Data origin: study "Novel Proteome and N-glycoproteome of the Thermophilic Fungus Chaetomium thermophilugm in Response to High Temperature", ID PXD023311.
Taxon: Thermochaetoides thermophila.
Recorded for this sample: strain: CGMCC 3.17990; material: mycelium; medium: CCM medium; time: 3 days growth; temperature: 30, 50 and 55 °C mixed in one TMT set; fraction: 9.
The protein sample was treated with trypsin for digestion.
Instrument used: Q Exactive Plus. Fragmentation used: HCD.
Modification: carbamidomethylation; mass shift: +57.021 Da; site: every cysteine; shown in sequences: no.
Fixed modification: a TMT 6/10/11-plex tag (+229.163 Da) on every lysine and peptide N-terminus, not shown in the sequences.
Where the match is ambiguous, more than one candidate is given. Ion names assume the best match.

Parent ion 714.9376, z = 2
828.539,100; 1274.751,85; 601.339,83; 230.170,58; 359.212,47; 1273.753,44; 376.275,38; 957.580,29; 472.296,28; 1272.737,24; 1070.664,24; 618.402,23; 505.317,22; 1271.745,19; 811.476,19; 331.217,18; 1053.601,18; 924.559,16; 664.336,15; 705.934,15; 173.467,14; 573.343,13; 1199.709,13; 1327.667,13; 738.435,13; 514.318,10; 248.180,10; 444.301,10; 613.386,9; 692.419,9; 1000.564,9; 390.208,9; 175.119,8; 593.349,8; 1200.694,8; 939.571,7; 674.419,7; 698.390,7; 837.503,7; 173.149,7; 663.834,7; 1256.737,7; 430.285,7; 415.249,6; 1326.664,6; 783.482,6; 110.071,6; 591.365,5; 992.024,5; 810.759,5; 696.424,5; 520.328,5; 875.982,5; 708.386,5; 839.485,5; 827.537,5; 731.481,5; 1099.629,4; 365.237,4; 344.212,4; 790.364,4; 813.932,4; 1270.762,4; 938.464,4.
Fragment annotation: 230.17 [whole tag], 331.22 [a1], 359.21 [b1], 376.28 [y1], 444.30 [a2], 472.30 [b2], 505.32 [y2], 573.34 [a3], 601.34 [b3], 618.40 [y3], 698.39 [b4], 705.93 [precursor-H2O++], 731.48 [y4], 783.48 [a5], 811.48 [b5], 828.54 [y5], 924.56 [b6], 939.57 [y6-H2O], 957.58 [y6], 1053.60 [b7], 1070.66 [y7]
Candidate peptides: {"EIEPIIEK": "high"}
Modifications: only the fixed ones
Formula: C60[13C]8H115N11[15N]2O19
Calculated mass: 1427.8641 Da
Precursor error: -2.4 ppm
Intensity explained: 56%
Bond coverage: 7 of 7
Observed mass: 1427.861 Da
Probable second peptide in the scan: TVYVFAGSK [z=2] - 430.29 [b2], 520.33 [y3], 591.37 [y4], 593.35 [b3], 692.42 [b4], 738.44 [y5], 837.50 [y6], 839.49 [b5], 1000.56 [y7], 1099.63 [y8]